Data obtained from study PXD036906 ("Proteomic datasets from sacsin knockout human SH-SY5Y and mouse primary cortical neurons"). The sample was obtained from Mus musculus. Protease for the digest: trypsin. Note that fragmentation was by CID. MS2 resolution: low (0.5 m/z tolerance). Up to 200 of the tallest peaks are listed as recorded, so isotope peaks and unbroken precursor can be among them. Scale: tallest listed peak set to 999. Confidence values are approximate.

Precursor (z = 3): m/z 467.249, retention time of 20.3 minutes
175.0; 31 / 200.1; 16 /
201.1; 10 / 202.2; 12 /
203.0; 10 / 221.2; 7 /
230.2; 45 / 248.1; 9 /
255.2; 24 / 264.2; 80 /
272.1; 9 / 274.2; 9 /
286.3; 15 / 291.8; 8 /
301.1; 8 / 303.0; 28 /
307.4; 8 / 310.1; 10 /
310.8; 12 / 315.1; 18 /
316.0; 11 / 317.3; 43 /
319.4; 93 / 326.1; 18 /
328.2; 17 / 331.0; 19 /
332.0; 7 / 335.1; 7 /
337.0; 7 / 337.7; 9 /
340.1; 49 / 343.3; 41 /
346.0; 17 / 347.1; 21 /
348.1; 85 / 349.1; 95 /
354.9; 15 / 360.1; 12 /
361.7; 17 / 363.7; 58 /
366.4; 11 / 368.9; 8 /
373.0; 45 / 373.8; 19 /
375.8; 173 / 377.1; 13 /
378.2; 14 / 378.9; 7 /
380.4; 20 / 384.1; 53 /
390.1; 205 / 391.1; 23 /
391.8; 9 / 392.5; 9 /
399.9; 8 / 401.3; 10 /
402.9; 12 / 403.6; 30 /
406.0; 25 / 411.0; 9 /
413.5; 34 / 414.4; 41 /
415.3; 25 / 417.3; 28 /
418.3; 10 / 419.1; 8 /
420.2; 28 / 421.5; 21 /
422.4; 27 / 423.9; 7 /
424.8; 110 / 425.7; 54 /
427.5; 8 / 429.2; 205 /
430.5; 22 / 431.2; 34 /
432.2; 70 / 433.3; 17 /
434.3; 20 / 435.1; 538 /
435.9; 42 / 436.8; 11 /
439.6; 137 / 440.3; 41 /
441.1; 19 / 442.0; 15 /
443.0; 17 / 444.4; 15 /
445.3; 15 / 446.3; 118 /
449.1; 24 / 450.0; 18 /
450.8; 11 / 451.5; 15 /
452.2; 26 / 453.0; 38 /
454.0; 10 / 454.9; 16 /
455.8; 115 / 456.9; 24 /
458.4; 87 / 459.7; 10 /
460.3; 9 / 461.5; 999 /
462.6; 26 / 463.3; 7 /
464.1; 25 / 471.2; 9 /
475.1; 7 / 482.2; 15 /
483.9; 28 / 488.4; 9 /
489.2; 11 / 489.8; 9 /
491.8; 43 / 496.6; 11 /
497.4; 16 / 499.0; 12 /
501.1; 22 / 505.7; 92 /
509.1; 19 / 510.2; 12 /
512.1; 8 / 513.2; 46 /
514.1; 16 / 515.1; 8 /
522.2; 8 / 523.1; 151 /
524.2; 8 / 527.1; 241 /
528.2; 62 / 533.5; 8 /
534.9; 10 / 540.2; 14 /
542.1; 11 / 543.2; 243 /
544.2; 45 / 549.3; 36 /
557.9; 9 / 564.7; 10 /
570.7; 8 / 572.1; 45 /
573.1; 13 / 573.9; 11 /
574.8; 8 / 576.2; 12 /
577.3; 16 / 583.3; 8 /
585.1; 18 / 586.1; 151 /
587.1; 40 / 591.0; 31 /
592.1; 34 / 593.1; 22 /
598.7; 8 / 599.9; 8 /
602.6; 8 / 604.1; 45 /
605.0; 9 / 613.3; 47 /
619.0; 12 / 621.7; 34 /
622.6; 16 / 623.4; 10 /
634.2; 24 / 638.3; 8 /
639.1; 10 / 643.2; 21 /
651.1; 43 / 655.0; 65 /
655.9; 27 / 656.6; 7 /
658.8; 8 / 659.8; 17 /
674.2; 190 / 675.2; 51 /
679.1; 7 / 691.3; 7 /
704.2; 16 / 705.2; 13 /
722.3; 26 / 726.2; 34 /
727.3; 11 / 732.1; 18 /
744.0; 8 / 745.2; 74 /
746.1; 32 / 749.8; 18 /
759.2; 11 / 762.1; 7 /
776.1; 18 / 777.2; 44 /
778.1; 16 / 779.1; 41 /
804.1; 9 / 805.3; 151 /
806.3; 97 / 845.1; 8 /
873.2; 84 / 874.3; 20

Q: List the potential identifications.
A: (tmt)-ALEMAQHSQR (0.99)

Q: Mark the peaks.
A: y1 (175.0); y4++ (264.2); y2 (303.0); y3 (390.1); y3 iso1 (391.1); y7++ (429.2); prec-H2O+++ (461.5); b7++ (505.7); y4 (527.1); y4 iso1 (528.2); b3 (543.2); b3 iso1 (544.2); b4 (674.2); b4 iso1 (675.2); y6 (726.2); y6 iso1 (727.3); b5 (745.2); b5 iso1 (746.1); b6 (873.2); b6 iso1 (874.3)